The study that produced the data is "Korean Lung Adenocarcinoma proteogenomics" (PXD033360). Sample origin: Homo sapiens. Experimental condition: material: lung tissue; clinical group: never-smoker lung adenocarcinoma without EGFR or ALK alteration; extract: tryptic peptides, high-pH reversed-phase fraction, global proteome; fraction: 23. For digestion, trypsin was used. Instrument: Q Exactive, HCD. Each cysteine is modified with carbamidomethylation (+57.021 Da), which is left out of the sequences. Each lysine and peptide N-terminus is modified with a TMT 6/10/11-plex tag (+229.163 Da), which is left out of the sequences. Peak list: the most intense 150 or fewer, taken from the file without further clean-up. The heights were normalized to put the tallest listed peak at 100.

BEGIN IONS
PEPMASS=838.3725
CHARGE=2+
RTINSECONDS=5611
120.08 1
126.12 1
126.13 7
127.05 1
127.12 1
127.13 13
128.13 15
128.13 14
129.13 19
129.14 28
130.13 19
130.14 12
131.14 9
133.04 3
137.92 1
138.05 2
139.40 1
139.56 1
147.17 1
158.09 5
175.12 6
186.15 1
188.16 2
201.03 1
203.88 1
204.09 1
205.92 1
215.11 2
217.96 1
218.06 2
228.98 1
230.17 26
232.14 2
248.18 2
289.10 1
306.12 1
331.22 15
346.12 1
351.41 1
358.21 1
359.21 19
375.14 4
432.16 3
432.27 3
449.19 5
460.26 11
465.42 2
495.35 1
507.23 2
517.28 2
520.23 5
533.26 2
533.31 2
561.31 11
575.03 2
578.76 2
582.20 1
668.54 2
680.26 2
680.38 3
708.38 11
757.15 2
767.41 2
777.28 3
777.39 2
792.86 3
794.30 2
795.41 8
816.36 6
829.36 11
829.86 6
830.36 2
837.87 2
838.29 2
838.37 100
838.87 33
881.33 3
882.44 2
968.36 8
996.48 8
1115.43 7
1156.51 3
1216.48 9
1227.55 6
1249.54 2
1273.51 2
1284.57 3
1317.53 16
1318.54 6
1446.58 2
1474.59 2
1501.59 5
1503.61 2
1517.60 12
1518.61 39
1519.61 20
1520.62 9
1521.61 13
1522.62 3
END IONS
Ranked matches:
1) ETTFSSNCAGCGR | 0.99
Modified residues: only the fixed ones
Share of listed intensity explained: 75%
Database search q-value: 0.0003
Source protein: Actin-binding LIM protein 1 (ABLIM1, O14639)
Protein's organism: Homo sapiens
Neutral mass: 1674.730 Da
Marked peaks: 120.08: immonium F, 126.12: tag reporter, 126.13: tag reporter, 127.12: tag reporter, 127.13: tag reporter, 128.13: tag reporter, 128.13: tag reporter, 129.13: tag reporter, 129.14: tag reporter, 130.13: tag reporter, 130.14: tag reporter, 131.14: tag reporter, 133.04: immonium C(cam), 158.09: y1-NH3, 175.12: y1, 215.11: y2-NH3, 218.06: internal GC, 230.17: whole tag, 232.14: y2, 289.10: internal CAG, 331.22: a1, 359.21: b1, 375.14: y3-NH3, 432.16: y4-NH3, 432.27: a2, 449.19: y4, 460.26: b2, 520.23: y5, 533.31: a3, 561.31: b3, 680.26: y6, 680.38: a4, 708.38: b4, 767.41: a5, 777.28: y7-NH3, 777.39: b5-H2O, 794.30: y7, 795.41: b5, 829.36: prec-H2O++, 838.37: prec++, 838.87: prec++ isotope, 881.33: y8, 882.44: b6, 968.36: y9, 996.48: b7, 1115.43: y10, 1156.51: b8, 1216.48: y11, 1227.55: b9, 1284.57: b10, 1317.53: y12, 1318.54: y12 isotope